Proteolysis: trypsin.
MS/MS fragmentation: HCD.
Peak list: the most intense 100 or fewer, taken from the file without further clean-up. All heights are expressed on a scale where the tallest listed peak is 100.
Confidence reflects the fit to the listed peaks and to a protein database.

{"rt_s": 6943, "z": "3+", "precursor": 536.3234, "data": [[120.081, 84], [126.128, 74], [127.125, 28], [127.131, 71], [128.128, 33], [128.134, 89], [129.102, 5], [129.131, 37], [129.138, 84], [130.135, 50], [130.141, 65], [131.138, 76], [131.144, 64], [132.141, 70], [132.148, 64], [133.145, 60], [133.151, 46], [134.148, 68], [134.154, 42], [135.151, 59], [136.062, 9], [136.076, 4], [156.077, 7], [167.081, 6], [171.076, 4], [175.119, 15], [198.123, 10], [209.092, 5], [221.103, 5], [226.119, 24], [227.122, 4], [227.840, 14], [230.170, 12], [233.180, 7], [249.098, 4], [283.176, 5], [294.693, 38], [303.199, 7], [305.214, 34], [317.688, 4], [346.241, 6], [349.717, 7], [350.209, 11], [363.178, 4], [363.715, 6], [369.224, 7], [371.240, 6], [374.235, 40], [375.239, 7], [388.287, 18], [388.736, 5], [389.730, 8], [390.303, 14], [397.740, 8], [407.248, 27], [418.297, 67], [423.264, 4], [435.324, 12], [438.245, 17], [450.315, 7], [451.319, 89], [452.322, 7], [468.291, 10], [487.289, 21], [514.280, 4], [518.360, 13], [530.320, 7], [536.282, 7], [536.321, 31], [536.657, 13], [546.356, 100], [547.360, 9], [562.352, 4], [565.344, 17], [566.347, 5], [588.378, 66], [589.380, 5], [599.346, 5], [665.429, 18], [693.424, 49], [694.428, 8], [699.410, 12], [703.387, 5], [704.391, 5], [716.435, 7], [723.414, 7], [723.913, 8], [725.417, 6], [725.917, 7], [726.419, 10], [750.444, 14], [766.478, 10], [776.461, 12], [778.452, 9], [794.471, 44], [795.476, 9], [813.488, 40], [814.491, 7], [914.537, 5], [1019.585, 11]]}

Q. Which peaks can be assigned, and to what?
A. 451.319 (y1); 588.378 (y2); 294.693 (y2 2+); 716.435 (y3); 813.488 (y4); 407.248 (y4 2+); 914.537 (y5); 418.297 (b1); 546.356 (b2); 693.424 (b3); 794.471 (b4); 1019.585 (b6); 699.410 (y3-NH3); 350.209 (y3-NH3 2+); 795.476 (y4-H2O); 776.461 (b4-H2O); 390.303 (a1); 518.360 (a2); 665.429 (a3); 766.478 (a4); 530.320 (p-H2O 3+); 536.321 (p 3+); 198.123 (int. PQ-CO); 226.119 (int. PQ); 363.178 (int. PQH); 120.081 (immonium F); 305.214 (cleaved tag); 126.128 (tag reporter); 127.125 (tag reporter); 127.131 (tag reporter); 128.128 (tag reporter); 128.134 (tag reporter); 129.131 (tag reporter); 129.138 (tag reporter); 130.135 (tag reporter); 130.141 (tag reporter); 131.138 (tag reporter); 131.144 (tag reporter); 132.141 (tag reporter); 132.148 (tag reporter); 133.145 (tag reporter); 133.151 (tag reporter); 134.148 (tag reporter); 134.154 (tag reporter); 135.151 (tag reporter); 227.122 (int. PQ 13C); 452.322 (y1 13C); 536.657 (p 3+ 13C); 547.360 (b2 13C); 589.380 (y2 13C); 694.428 (b3 13C); 814.491 (y4 13C)

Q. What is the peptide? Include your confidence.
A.
1. [TMTpro]-LQFTPQHK[TMTpro] (confidence 99%)